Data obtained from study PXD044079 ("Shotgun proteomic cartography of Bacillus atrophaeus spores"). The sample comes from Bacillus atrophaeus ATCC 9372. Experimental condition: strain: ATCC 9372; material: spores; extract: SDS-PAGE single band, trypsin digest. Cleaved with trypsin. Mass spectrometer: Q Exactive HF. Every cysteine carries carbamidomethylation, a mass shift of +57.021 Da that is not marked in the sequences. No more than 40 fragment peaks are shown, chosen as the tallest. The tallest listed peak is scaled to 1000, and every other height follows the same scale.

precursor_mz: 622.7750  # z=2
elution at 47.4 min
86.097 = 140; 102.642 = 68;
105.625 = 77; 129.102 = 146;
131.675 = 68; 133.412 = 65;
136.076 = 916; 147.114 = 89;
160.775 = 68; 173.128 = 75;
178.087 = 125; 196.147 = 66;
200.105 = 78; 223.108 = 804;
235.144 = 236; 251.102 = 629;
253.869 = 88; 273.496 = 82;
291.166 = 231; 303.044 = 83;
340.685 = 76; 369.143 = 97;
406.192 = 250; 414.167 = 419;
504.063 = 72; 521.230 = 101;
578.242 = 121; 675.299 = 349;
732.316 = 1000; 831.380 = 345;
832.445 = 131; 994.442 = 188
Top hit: SYYVGPGDN(+0.98)GSK - 99%
Mass error: -0.2 ppm
Share of listed intensity explained: 77%
Backbone bonds with an ion: 9 of 11
Protein: Non-homologous end joining protein Ku (ku, A0ABN3Z7J4)
Measured neutral mass: 1243.535 Da
Order not shown by the fragments: S1-Y2, G10-S11
Annotation: 732.316 -> y8, 136.076 -> imm. Y, 223.108 -> a2, 251.102 -> b2, 414.167 -> b3, 675.299 -> y7, 831.380 -> y9, 406.192 -> y4, 291.166 -> y3, 994.442 -> y10, 129.102 -> y1-H2O, 578.242 -> y6, 521.230 -> y5, 147.114 -> y1